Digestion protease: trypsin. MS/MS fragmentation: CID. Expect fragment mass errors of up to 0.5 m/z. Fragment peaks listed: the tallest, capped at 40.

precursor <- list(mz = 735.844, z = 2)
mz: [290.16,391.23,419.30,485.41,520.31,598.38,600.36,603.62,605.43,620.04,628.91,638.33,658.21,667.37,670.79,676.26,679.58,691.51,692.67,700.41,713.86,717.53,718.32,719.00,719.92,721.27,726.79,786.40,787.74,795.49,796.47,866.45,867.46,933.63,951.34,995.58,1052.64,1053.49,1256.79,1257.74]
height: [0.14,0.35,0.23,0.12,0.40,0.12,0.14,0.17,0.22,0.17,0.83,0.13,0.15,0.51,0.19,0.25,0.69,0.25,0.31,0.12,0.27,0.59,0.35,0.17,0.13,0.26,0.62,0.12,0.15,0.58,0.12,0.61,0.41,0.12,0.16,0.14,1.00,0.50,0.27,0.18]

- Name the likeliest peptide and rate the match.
  ITGFGEAQFTEDR [near certain, 99%]

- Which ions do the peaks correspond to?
  y2 (290.16) | y3 or b4 (419.30) | y4 (520.31) | y10^2 (600.36) | b6 (605.43) | y11-H2O^2 (620.04) | y11^2 (628.91) | y5 (667.37) | y12^2 (679.58) | prec-H2O^2 (726.79) | b8-H2O (786.40) | y6 (795.49) | y6 13C (796.47) | y7 (866.45) | y7 13C (867.46) | b9-H2O (933.63) | y8 (995.58) | y9 or b10 (1052.64) | y11 (1256.79) | y11 13C (1257.74)

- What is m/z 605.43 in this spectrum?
  The signal at m/z 605.43 is annotated b6: the first 6 residues (ITGFGE), charge 1+.

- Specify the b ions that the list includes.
  b6.